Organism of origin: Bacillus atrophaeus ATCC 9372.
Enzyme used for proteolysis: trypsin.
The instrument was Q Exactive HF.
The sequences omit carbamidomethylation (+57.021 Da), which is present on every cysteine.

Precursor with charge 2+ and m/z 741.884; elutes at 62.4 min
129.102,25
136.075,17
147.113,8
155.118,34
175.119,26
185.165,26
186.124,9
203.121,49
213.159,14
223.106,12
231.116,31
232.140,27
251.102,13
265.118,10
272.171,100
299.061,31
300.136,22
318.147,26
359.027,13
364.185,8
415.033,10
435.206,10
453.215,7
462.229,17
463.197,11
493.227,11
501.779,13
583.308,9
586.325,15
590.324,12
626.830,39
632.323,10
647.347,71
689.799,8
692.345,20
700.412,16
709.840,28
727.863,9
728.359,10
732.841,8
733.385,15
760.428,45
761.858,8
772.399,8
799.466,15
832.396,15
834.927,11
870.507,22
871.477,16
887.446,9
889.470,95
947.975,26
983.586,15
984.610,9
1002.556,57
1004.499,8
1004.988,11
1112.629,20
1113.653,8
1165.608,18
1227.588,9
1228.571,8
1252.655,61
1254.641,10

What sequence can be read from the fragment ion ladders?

The precursor at m/z 741.884 with charge 2+ has a neutral mass of 1481.753 Da.

Beginning at water plus a proton (19.018), read the y ions from the C-terminus:
y1 175.119: +156.101 = R
y2 232.140: +57.021 = G
y4 462.229: +230.089 = a gap that could be E + T, or M + V
y5 590.324: +128.095 = K
y6 647.347: +57.023 = G
y7 760.428: +113.081 = L/I
y8 889.470: +129.042 = E
y9 1002.556: +113.086 = L/I
y10 1165.608: +163.052 = Y
y11 1252.655: +87.047 = S
Taking the last y ion from MH+ leaves 230.11 = a gap that could be E + T, or M + V

b ladder, read from the N-terminal end, beginning with a proton (1.007):
b2 231.116: +230.109 = a gap that could be E + T, or M + V
b3 318.147: +87.031 = S

Putting the steps together: (230.109 Da)SYLELGK(230.089 Da)GR. This is not a full sequence. L = Leu or Ile.

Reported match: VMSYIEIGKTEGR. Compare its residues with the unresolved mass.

230.109: VM, 230.109 by calculation
230.089: TE, 230.090 by calculation
The whole peptide comes to 1481.755 Da, against 1481.753 measured.

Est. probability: 99%
Annotated peaks: Y immonium = 136.075; y1 = 175.119; int. GK = 186.124; a2 = 203.121; int. SY-CO = 223.106; b2 = 231.116; y2 = 232.140; int. SY = 251.102; b3-H2O = 300.136; b3 = 318.147; int. SYI = 364.185; y4 = 462.229; b4-H2O = 463.197; int. SYIE = 493.227; y9^2+ = 501.779; y10^2+ = 583.308; y5 = 590.324; y11^2+ = 626.830; y6 = 647.347; y12^2+ = 692.345; y7 = 760.428; y8 = 889.470; y9 = 1002.556; b9-NH3 = 1004.499; y10 = 1165.608; y11 = 1252.655